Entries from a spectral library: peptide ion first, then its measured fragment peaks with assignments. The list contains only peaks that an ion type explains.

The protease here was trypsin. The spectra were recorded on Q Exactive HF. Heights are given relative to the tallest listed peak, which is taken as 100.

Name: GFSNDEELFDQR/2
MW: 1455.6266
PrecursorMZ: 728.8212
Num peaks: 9
120.081 94 imm(F)
175.119 33 y_1
177.102 44 a_2
205.097 17 b_2
303.177 100 y_2
565.275 17 y_4
678.349 21 y_5
807.394 18 y_6
936.451 18 y_7
Assignment confidence: 99%

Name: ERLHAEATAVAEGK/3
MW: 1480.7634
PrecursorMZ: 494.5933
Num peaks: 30
129.102 100 y_1-H2O
130.086 16 y_1-NH3
147.112 19 y_1
186.123 10 y_2-H2O
187.107 8 y_2-NH3
204.134 25 y_2
226.118 11 internal ATA-H2O
244.130 4 internal ATA
258.109 5 internal AEG
268.651 15 b_4++
269.122 7 b_2-NH3
272.125 4 internal AEA
286.148 9 b_2
304.166 9 b_5++
315.167 13 y_3-H2O
333.178 6 y_3
343.198 5 internal ATAV
368.690 9 b_6++
404.212 21 y_4
445.729 11 b_8-H2O++
454.730 4 b_8++
481.243 7 b_9-H2O++
490.252 4 b_9++
503.285 7 y_5
508.298 7 a_4
536.295 19 b_4
574.317 5 y_6
607.328 6 b_5
736.364 4 b_6
979.491 5 b_9
Assignment confidence: 99%

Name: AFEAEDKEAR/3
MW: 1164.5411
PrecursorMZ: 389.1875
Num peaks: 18
120.081 100 imm(F)
129.113 4 imm(R)
157.109 5 y_1-H2O
158.092 9 y_1-NH3
175.119 38 y_1
191.117 22 a_2
229.127 3 y_2-NH3
246.156 23 y_2
309.663 4 y_5++
365.180 4 y_6-H2O++
374.180 3 y_6++
375.198 15 y_3
503.294 15 y_4
601.295 4 y_5-NH3
618.323 15 y_5
747.361 11 y_6
818.397 9 y_7
947.445 3 y_8
Assignment confidence: 99%